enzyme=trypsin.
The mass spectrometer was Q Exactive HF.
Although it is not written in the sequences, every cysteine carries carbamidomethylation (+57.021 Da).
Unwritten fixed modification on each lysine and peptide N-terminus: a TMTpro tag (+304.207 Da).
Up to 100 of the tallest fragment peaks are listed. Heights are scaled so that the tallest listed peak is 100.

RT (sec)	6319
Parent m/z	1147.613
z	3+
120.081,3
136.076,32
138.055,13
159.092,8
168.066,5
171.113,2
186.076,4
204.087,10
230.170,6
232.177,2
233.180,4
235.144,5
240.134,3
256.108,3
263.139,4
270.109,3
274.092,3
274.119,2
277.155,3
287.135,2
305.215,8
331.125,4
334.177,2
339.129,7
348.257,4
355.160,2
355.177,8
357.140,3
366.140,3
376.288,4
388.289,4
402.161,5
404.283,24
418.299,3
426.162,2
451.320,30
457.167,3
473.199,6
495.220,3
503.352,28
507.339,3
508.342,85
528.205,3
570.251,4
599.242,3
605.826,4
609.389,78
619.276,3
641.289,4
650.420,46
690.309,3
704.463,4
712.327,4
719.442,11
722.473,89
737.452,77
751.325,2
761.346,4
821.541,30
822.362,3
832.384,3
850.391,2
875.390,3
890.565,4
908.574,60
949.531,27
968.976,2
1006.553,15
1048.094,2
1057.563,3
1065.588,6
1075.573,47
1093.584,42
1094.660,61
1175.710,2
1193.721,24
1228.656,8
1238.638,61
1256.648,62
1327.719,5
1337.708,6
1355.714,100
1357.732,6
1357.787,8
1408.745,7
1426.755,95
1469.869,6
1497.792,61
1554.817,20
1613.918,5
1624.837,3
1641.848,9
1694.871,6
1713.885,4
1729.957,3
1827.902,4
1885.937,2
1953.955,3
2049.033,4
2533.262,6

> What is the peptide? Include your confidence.
VVFSPDGSYVAAGSADGSLYVWSVLTGK
Estimated confidence: 0.99
Also possible: -

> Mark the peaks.
Imm-F 120.081, Imm-Y 136.076, Imm-W 159.092, int(VA) 171.113, int(YV-CO) 235.144, int(WS-H2O) 256.108, int(YV) 263.139, int(PDG) 270.109, int(WS) 274.119, int(LY) 277.155, int(AAGS) 287.135, cleaved tag 305.215, int(GSAD) 331.125, int(VFS) 334.177, int(SPDG) 357.140, a1 376.288, b1 404.283, y1 451.320, b2 503.352, y2 508.342, y3 609.389, int(PDGSYV) 619.276, b3 650.420, y4-H2O 704.463, b4-H2O 719.442, y4 722.473, b4 737.452, y5 821.541, y6-H2O 890.565, y6 908.574, b6 949.531, b7 1006.553, a8 1065.588, b8-H2O 1075.573, b8 1093.584, y7 1094.660, y8-H2O 1175.710, y8 1193.721, a9 1228.656, b9-H2O 1238.638, b9 1256.648, a10 1327.719, b10-H2O 1337.708, b10 1355.714, b11-H2O 1408.745, b11 1426.755, y10 1469.869, b12 1497.792, b13 1554.817, y12 1613.918, b14 1641.848, b15-H2O 1694.871, b16 1827.902, b18-H2O 1953.955, b22 2533.262

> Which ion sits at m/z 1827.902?
The peak at m/z 1827.902 is b16: the first 16 residues (VVFSPDGSYVAAGSAD), charge 1+.

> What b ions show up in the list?
b1, b2, b3, b4, b6, b7, b8, b9, b10, b11, b12, b13, b14, b16 and b22.

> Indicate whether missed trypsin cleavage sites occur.
Count: 0.